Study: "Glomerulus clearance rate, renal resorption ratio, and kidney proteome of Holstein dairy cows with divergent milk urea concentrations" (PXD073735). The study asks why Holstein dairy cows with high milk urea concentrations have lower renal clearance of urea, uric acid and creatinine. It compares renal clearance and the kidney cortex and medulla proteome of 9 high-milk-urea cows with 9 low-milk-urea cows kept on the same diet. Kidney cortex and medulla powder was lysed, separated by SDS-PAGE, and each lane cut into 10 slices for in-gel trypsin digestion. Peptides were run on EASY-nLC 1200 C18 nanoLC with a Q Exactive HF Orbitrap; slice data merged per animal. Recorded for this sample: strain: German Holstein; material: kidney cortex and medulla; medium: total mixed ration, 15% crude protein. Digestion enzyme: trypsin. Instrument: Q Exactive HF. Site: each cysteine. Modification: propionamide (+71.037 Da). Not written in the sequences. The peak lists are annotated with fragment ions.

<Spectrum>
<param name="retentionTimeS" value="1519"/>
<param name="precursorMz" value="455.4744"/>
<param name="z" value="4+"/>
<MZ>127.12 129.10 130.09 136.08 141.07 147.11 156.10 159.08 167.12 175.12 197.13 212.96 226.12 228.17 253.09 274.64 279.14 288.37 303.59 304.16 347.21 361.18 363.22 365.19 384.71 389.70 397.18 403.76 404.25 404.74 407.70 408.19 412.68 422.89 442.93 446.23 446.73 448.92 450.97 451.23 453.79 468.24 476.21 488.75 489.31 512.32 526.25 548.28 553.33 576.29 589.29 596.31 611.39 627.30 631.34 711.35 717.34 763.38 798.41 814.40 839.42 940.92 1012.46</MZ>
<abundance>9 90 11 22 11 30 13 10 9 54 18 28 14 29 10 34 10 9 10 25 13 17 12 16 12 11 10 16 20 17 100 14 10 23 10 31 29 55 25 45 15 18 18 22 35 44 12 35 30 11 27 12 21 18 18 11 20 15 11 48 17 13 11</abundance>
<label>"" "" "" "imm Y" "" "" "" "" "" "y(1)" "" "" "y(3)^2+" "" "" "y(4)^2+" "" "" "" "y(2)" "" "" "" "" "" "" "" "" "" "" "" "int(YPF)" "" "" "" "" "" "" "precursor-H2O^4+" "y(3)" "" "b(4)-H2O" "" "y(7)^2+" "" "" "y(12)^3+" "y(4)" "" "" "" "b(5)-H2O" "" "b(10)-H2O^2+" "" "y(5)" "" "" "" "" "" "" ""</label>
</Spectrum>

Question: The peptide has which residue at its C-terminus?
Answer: Residue: arginine (R).

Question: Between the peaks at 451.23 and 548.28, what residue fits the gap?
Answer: Here the gap is 97.05, a match for proline (P) with its residue mass of 97.05.

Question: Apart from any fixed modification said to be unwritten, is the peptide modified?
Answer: No.

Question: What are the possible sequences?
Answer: {"EIKDQNDHKYPFER": 0.99}

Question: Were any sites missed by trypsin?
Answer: No cut occurred after K3 and K9, so the count is 2.